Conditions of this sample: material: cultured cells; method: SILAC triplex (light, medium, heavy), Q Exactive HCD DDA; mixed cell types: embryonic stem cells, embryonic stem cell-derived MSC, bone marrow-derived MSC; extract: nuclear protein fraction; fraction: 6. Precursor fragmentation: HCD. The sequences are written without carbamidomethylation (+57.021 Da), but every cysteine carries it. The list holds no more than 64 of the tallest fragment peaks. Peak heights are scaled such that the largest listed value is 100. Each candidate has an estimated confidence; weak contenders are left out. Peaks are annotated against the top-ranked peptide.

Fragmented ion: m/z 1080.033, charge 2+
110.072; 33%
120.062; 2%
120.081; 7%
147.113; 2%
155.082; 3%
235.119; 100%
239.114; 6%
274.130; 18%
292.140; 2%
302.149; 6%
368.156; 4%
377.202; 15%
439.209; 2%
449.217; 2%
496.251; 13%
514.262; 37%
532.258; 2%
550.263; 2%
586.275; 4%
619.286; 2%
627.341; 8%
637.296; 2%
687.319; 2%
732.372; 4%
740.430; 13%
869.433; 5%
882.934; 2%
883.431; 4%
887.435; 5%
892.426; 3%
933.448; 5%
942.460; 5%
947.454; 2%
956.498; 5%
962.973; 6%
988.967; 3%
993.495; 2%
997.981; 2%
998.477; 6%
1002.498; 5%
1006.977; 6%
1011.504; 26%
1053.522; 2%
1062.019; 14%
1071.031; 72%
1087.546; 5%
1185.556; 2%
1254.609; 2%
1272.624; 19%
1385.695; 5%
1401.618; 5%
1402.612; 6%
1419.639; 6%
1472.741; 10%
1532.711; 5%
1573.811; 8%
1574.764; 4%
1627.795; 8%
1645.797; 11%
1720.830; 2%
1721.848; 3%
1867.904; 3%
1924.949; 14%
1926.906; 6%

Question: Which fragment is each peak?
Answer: 110.072 is immonium H | 120.081 is immonium F | 147.113 is y1 | 155.082 is internal PG | 235.119 is b2 | 239.114 is internal HT | 274.130 is b3-H2O | 292.140 is b3 | 302.149 is internal PGF | 368.156 is internal HTE | 377.202 is y3 | 439.209 is b4 | 449.217 is internal PGFF | 496.251 is y4-H2O | 514.262 is y4 | 550.263 is internal PGFFT | 586.275 is b5 | 627.341 is y5 | 637.296 is internal PGFFTS | 687.319 is b6 | 740.430 is y6 | 869.433 is b8-H2O | 882.934 is b16-H2O(2+) | 883.431 is b16-NH3(2+) | 887.435 is b8 | 933.448 is b17-H2O(2+) | 942.460 is b17(2+) | 956.498 is y8 | 962.973 is y17(2+) | 997.981 is b18-H2O(2+) | 998.477 is b18-NH3(2+) | 1002.498 is y18-H2O(2+) | 1006.977 is b18(2+) | 1011.504 is y18(2+) | 1071.031 is parent-H2O(2+) | 1087.546 is y9 | 1185.556 is b11-H2O | 1254.609 is y11-H2O | 1272.624 is y11 | 1385.695 is y12 | 1401.618 is b13-H2O | 1402.612 is b13-NH3 | 1419.639 is b13 | 1472.741 is y13 | 1532.711 is b14 | 1573.811 is y14 | 1627.795 is b15-H2O | 1645.797 is b15 | 1720.830 is y15 | 1721.848 is y15 M+1 | 1867.904 is y16 | 1924.949 is y17

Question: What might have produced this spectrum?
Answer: HPGFFTSIGQMTDLIHTEK
P(correct): 0.99

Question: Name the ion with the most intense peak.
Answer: m/z 235.119 corresponds to b2, i.e. the first 2 residues (HP), charge 1+.